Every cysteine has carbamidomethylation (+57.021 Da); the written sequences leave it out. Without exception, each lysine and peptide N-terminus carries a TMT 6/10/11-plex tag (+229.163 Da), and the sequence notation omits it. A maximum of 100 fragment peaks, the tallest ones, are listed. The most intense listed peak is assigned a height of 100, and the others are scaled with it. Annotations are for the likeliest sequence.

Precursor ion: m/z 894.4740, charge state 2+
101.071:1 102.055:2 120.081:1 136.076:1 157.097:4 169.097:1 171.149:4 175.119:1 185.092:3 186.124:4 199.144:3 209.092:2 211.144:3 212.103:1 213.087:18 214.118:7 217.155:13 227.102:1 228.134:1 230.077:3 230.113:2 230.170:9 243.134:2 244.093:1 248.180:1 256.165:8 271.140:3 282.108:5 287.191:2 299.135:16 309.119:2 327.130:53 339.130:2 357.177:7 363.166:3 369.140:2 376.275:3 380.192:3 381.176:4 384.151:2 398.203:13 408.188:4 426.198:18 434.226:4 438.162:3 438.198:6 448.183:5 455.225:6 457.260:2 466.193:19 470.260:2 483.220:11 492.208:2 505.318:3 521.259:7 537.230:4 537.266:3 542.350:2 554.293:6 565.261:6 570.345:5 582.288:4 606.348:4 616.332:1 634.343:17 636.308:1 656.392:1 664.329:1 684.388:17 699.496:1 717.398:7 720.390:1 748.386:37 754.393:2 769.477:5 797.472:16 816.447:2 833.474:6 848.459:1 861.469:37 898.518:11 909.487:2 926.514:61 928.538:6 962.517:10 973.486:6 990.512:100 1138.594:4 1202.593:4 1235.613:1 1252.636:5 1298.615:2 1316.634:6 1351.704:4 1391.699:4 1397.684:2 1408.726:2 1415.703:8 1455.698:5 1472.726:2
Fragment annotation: 102.06: imm(E) | 199.14: y2-H2O | 217.16: y2 | 230.17: whole tag | 256.17: internal VGV | 271.14: internal NVG | 287.19: b1 | 327.13: internal PDN | 357.18: internal NLE | 426.20: internal PDNV | 434.23: b2 | 457.26: b3-CH4SO | 470.26: internal LNLE | 483.22: internal PDNVG | 521.26: b3 | 570.35: b4-CH4SO | 582.29: internal PDNVGV | 606.35: a4 | 616.33: b4-H2O | 634.34: b4 | 684.39: b5-CH4SO | 720.39: a5 | 748.39: b5 | 797.47: b6-CH4SO | 833.47: a6 | 861.47: b6 | 926.51: b7-CH4SO | 962.52: a7 | 973.49: b7-NH3 | 990.51: b7 | 1138.59: b9-CH4SO | 1202.59: b9 | 1252.64: b10-CH4SO | 1298.62: b10-H2O | 1316.63: b10 | 1351.70: b11-CH4SO | 1397.68: b11-H2O | 1408.73: b12-CH4SO | 1415.70: b11 | 1455.70: b12-NH3 | 1472.73: b12
Interpretation: GM[Oxidation]SLNLEPDNVGVVV (0.99)
Monoisotopic mass: 1786.9338 Da | Share of listed intensity explained: 68% | Cleavages seen: 12 of 14 | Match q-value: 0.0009 | Protein: ATP synthase F(1) complex subunit alpha, mitochondrial (ATP5F1A, P25705) | Protein positions: 104-118 | Protein's organism: Homo sapiens | Neutral mass: 1786.933 Da | Residues whose order the peaks leave open: P8-D9

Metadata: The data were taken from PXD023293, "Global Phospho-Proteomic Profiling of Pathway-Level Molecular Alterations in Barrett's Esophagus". Sample from Homo sapiens. The sample: material: esophageal biopsy; multiplexed: Barrett's esophagus, paired adjacent normal and non-Barrett's control biopsies. Protease: trypsin. The instrument in this experiment was Q Exactive HF-X. The software merged each recognised isotope cluster into one peak at charge 1.